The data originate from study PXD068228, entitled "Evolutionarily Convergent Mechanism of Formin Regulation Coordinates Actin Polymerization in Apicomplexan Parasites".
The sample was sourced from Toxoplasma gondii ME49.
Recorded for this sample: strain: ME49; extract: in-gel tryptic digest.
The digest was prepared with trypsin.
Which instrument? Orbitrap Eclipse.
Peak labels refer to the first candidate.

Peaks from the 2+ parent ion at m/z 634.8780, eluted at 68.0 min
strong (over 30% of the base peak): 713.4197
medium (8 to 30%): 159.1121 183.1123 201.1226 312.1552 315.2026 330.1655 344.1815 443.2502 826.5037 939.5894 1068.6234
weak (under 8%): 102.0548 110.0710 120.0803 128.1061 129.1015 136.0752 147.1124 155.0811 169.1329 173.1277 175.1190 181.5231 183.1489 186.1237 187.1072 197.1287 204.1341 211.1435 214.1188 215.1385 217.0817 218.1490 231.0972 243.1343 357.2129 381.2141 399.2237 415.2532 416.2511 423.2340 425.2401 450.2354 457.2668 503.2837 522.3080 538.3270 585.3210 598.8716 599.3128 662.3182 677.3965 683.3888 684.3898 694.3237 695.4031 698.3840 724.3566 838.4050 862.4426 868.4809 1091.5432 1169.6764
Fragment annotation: 147.1124 -> y1 +K, 218.1490 -> y2 +A, 315.2026 -> y3 +P, 416.2511 -> y4 +T, 503.2837 -> y5 +S, 713.4197 -> y7 +PL, 357.2129 -> y7²⁺, 826.5037 -> y8 +I, 939.5894 -> y9 +L, 1068.6234 -> y10 +E, 1169.6764 -> y11 +T, 201.1226 -> b2 +VT, 330.1655 -> b3 +E, 443.2502 -> b4 +L, 129.1015 -> y1-H2O, 399.2237 -> y4-NH3, 695.4031 -> y7-H2O, 183.1123 -> b2-H2O, 312.1552 -> b3-H2O, 425.2401 -> b4-H2O, 538.3270 -> b5-H2O, 173.1277 -> a2, 415.2532 -> a4, 183.1489 -> int. IP-CO, 211.1435 -> int. IP, 215.1385 -> int. EL-CO, 231.0972 -> int. TE, 243.1343 -> int. EL, 344.1815 -> int. TEL, 457.2668 -> int. TELI, 102.0548 -> immonium E
Peptide: VTELIPLSTPAK
Estimated probability: 99%
Modifications: none
Elemental formula: C58H101N13O18
Calculated monoisotopic mass: 1267.7388 Da
Precursor error: +2.1 ppm
Explained intensity: 72%
Bonds covered: 10 of 11
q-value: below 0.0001
Protein: Transmembrane protein (TGME49_258462, S8F3Y2)
Location: 32-43
Species: Toxoplasma gondii
Precursor neutral mass: 1267.741 Da
Stretches of unproven order: P6-L7
Looks chimeric with: KNVEQVLGPVNSDVFTR (3+, m/z 634.67): 175.1190 -> y1, 423.2340 -> y3, 599.3128 -> b5, 698.3840 -> b6, 724.3566 -> y6, 838.4050 -> y7, 1091.5432 -> y10